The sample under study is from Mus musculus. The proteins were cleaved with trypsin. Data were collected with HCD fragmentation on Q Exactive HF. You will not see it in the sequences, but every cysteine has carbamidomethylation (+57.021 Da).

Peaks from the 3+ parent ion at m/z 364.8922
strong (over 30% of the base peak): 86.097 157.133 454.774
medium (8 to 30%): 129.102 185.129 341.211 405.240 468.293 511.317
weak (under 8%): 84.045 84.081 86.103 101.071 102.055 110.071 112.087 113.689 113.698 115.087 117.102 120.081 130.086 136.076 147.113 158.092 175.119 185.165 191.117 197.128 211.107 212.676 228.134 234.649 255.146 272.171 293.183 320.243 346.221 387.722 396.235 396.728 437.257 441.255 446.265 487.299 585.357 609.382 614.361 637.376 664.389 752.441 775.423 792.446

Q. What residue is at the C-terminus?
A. Arginine (R)

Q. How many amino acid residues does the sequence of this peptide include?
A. Number of residues: 10.

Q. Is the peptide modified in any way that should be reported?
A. No modification to report.

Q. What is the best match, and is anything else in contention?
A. ALVQGRPVPR 99%

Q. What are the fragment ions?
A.
84.045: immonium Q-NH3
86.097: immonium L/I
101.071: immonium Q
112.087: immonium R-NH3
157.133: a2
158.092: y1-NH3
175.119: y1
185.129: b2
197.128: int PV
228.134: int VQ
234.649: y4^2
255.146: y2-NH3
272.171: y2
341.211: y6^2
396.728: y7-NH3^2
405.240: y7^2
441.255: int VQGR
446.265: y8-NH3^2
454.774: y8^2
468.293: y4
511.317: y9^2
664.389: y6-NH3
792.446: y7-NH3

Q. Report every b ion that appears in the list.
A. b2.

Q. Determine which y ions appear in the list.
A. y1, y2, y4, y6, y7, y8 and y9.

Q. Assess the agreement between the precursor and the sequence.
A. m/z calculated: 364.8927. Resulting error: -1.5 ppm.